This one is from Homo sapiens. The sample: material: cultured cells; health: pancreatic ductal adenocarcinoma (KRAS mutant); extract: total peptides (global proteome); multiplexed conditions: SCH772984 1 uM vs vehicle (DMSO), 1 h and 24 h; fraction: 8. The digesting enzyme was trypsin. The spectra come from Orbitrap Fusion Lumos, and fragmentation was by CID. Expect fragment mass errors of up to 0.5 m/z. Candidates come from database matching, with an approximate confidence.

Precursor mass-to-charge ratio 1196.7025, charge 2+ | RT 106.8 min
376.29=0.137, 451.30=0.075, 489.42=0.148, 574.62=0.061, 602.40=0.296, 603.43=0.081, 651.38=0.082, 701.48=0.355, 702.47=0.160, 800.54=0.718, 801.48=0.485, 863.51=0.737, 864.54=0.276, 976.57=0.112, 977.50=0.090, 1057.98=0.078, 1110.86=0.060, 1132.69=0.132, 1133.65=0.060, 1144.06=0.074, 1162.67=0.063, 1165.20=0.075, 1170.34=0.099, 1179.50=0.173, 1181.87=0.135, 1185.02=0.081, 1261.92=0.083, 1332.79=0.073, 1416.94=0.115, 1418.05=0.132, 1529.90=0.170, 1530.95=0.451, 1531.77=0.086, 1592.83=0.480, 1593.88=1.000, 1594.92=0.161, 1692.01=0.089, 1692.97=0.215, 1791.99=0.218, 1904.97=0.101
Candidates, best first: {"[TMTpro]-ALIVVPYAEGVIPDEAK[TMTpro]": "secure, 99%"}
Molecular formula: C99[13C]14H184N20[15N]4O31
Calculated mass: 2391.3910 Da
Error: -0.2 ppm
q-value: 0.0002
Source protein: Serine/arginine-rich splicing factor 11 (SRSF11, Q05519)
Protein's organism: Homo sapiens
Observed mass: 2391.390 Da
Residues whose order the peaks leave open: P6-Y7, A8-E9, G10-V11, P13-D14, E15-A16
Peak labels: b1 (376.29), y1 (451.30), b2 (489.42), a3 (574.62), b3 (602.40), b3 isotope (603.43), y3 (651.38), b4 (701.48), b4 isotope (702.47), b5 (800.54), y5 (863.51), y5 isotope (864.54), y6 (976.57), y8 (1132.69), y8 isotope (1133.65), y10 (1332.79), b11 (1416.94), b12 (1529.90), y12 (1592.83), y13 (1692.01)